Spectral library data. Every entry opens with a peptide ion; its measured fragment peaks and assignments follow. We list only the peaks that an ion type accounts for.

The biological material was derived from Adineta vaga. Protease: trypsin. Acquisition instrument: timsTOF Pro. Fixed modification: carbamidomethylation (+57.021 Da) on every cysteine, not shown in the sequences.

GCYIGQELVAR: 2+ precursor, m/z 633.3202
(772.430,100) [y7]
(885.513,35) [y8]
(1048.574,21) [y9]
(381.125,13) [b3]
(715.410,13) [y6]
(458.309,5) [y4]
(587.350,5) [y5]
(345.225,4) [y3]
(315.128,3) [int. GQE]
(218.057,3) [b2]
Probability: 99%